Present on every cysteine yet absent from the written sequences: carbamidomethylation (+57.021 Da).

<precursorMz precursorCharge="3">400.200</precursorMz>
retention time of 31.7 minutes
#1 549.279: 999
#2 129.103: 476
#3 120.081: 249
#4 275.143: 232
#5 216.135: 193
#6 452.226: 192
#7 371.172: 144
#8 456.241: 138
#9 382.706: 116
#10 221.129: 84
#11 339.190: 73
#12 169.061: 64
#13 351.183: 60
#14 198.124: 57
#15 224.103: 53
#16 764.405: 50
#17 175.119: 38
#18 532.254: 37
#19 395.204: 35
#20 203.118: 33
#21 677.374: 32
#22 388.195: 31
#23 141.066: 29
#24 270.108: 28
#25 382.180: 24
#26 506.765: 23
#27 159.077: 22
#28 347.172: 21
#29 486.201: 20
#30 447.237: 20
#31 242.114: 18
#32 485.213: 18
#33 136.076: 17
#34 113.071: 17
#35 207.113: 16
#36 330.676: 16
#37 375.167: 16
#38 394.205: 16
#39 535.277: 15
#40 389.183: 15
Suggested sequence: Q[Deamidated]GTFSKPGGYR - 0.99
Modifications: deamidation on Q1
Calculated mass: 1197.5778 Da
Bond coverage: 9 of 10
Protein: Guanylate-binding protein 2 (GBP2, P32456)
Protein positions: 422-432
Protein's organism: Homo sapiens
Fragment matches: 120.081 = imm F | 136.076 = imm Y | 159.077 = a2 | 169.061 = b2-H2O | 175.119 = y1 | 198.124 = internal SK-H2O | 216.135 = internal SK | 270.108 = b3-H2O | 275.143 = y5(2+) | 330.676 = y6-NH3(2+) | 339.190 = y6(2+) | 375.167 = internal PGGY | 382.706 = y7(2+) | 395.204 = y3 | 447.237 = y8-H2O(2+) | 452.226 = y4 | 456.241 = y8(2+) | 506.765 = y9(2+) | 532.254 = y5-NH3 | 535.277 = y10(2+) | 549.279 = y5 | 677.374 = y6 | 764.405 = y7

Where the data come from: The sample under study is from Homo sapiens. Proteins were cut into peptides with trypsin. Fragmentation technique: HCD.